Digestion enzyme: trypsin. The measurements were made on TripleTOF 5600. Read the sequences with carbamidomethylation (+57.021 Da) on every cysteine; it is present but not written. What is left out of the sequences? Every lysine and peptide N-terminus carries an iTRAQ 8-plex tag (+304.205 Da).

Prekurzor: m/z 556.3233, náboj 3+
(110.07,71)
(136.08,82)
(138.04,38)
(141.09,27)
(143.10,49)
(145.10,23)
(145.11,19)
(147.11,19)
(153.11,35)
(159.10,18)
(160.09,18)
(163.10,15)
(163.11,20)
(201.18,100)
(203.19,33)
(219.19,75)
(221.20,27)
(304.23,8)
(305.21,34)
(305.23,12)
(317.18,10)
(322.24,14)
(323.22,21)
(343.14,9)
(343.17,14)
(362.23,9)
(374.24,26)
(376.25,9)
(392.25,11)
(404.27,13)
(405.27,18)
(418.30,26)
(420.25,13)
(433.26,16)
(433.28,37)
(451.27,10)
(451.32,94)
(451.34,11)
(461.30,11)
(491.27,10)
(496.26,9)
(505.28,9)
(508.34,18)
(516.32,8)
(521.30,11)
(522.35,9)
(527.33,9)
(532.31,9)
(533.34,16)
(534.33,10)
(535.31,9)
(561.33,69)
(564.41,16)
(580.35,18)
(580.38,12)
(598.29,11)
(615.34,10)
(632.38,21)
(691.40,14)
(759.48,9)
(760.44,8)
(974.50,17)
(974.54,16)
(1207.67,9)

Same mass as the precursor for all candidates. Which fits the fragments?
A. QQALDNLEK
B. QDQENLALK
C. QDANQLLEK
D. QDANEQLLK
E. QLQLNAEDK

Answer: A (QQALDNLEK). Matching b and y ions: 6 for A, 3 for B, 4 for C, 3 for D and 2 for E.

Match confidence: confident
Fragment matches: [(343.17, "internal-LDN"), (405.27, "a1"), (433.28, "b1"), (451.32, "y1"), (533.34, "a2"), (561.33, "b2"), (580.35, "y2"), (615.34, "b3-17"), (632.38, "b3"), (974.54, "b6")]